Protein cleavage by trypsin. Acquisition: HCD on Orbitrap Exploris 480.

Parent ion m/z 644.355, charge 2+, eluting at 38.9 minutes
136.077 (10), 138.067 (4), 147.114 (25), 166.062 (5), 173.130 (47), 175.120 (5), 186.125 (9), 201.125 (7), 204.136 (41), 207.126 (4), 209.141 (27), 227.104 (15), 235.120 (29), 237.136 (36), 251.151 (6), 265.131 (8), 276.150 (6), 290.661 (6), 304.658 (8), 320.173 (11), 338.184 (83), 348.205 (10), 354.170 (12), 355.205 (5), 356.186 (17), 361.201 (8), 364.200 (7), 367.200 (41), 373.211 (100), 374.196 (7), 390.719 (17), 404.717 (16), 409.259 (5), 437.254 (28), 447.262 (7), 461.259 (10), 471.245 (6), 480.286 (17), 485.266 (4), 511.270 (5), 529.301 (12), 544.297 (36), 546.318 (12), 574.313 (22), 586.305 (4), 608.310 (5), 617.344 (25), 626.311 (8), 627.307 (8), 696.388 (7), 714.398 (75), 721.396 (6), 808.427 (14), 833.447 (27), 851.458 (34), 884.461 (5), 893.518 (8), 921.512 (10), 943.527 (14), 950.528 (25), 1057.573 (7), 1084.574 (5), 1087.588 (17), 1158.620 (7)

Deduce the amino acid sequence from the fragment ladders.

Given a precursor m/z of 644.355 and a charge of 2+, the neutral mass equals 1286.695 Da.

y ladder (C-terminus first), start = water + proton (19.018):
y1 147.114: +128.096 = K
y2 204.136: +57.022 = G
y3 367.200: +163.064 = Y
y4 480.286: +113.086 = L/I
y5 617.344: +137.058 = H
y6 714.398: +97.054 = P
y7 851.458: +137.060 = H
y8 950.528: +99.070 = V
y9 1087.588: +137.060 = H
From the last y ion to the whole peptide (MH+): 200.11 = a gap that fits L/I + S, or T + V (order open)

b series, reading in from the N-terminus, initial value a proton (1.007):
b2 201.125: +200.118 = a gap that fits L/I + S, or T + V (order open)
b3 338.184: +137.059 = H
b4 437.254: +99.070 = V
b5 574.313: +137.059 = H
b7 808.427: +234.114 = a gap that fits A + Y, or F + S, or H + P (order open)
b8 921.512: +113.085 = L/I
b9 1084.574: +163.062 = Y
The last b ion falls 185.12 short of MH+ minus water, which corresponds to a gap that fits G + K (order open)

Sequence with mass gaps: <200.118>HVHPHLYGK. Any L could be I.

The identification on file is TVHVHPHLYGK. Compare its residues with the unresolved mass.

The gap of 200.118 is TV, calculated 200.116.
Its calculated mass is 1286.688 Da, and the precursor gives 1286.695.

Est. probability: 99%
Fragment annotation: [(136.077, "Y immonium"), (147.114, "y1"), (173.130, "a2"), (186.125, "y2-H2O"), (201.125, "b2"), (204.136, "y2"), (207.126, "HP-CO internal"), (209.141, "VH-CO internal"), (235.120, "HP internal"), (237.136, "VH internal"), (251.151, "HL internal"), (320.173, "b3-H2O"), (338.184, "b3"), (348.205, "PHL internal"), (367.200, "y3"), (374.196, "HVH internal"), (404.717, "b7²⁺"), (409.259, "a4"), (437.254, "b4"), (461.259, "b8²⁺"), (480.286, "y4"), (485.266, "HPHL internal"), (511.270, "PHLY internal"), (544.297, "y9²⁺"), (546.318, "a5"), (574.313, "b5"), (617.344, "y5"), (714.398, "y6"), (808.427, "b7"), (851.458, "y7"), (893.518, "a8"), (921.512, "b8"), (950.528, "y8"), (1084.574, "b9"), (1087.588, "y9")]